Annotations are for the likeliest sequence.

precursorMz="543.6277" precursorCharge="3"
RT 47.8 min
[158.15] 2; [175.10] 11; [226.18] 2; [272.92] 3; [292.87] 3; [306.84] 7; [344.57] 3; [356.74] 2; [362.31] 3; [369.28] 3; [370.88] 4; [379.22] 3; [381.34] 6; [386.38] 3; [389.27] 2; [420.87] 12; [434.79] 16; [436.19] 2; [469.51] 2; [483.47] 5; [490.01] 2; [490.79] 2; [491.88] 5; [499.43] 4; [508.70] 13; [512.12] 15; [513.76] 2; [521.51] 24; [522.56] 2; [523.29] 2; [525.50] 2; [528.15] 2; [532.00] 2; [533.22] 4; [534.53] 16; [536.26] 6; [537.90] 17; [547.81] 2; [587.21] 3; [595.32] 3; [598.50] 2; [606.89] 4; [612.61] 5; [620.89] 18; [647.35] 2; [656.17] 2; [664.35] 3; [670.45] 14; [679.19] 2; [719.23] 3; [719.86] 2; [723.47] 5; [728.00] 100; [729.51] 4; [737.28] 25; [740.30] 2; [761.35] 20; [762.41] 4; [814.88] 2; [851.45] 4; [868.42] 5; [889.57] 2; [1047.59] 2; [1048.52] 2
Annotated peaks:
mz,ion
175.10,y1 +R
536.26,y4 +FVD
664.35,y5 +Q
761.35,y6 +P
381.34,y6++
386.38,b1 +(+229.16)-R
306.84,b3++ +PE
370.88,b4++ +Q
868.42,b5 +Q
434.79,b5++
620.89,b8++ +PQF
670.45,b9++ +V
728.00,b10++ +D
595.32,b3-NH3
723.47,b4-NH3
851.45,b5-NH3
537.90,prec-H2O+++
762.41,y6 iso1
Leading candidate: (+229.16)-RPEQQPQFVDR (prob. 0.99)
Modified residues: a TMT 6/10/11-plex tag on the N-terminus
Elemental formula: C68[13C]4H114N21[15N]O21
Theoretical neutral mass: 1627.8633 Da
Error: -1.3 ppm
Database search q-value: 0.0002
Protein's organism: Paratrimastix pyriformis
Residues the ladder does not order: P2-E3

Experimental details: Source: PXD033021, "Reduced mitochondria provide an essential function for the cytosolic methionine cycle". Organism(s): Paratrimastix pyriformis. The enzyme used for digestion was trypsin. Which instrument and fragmentation? Orbitrap Fusion and CID. MS2 resolution: low (0.5 m/z tolerance).